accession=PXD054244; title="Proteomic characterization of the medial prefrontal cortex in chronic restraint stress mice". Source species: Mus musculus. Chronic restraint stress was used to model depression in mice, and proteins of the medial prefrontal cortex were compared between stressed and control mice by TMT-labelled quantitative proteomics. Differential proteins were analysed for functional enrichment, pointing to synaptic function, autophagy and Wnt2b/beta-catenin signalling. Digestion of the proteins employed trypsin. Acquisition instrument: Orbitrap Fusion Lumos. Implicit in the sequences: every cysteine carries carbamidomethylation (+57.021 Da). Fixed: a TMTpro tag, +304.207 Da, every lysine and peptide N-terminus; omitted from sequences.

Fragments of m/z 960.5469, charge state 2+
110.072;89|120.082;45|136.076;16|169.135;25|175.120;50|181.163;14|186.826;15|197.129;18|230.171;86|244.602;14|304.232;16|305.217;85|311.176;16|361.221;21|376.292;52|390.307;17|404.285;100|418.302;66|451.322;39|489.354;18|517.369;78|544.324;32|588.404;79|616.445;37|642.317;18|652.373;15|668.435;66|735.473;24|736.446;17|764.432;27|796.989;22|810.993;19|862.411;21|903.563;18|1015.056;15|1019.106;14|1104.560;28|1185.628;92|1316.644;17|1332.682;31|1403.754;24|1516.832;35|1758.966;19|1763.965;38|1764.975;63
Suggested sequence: VIAFPGSLSAELQQR
Match confidence: good, 90%
Modifications: only the fixed ones
Calculated monoisotopic mass: 1919.0801 Da
Error: -0.4 ppm
Intensity explained: 44%
Backbone bonds with an ion: 6 of 14
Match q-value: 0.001
Source protein: NACHT and WD repeat domain-containing protein 2 (Nwd2, Q6P5U7)
Location: 903-917
Species: Mus musculus
Observed mass: 1919.079 Da
Explained peaks:
175.120	y1
544.324	y4
1185.628	y11
1332.682	y12
1403.754	y13
1516.832	y14
404.285	b1
517.369	b2
588.404	b3
735.473	b4
376.292	a1
120.082	immonium F
305.217	cleaved tag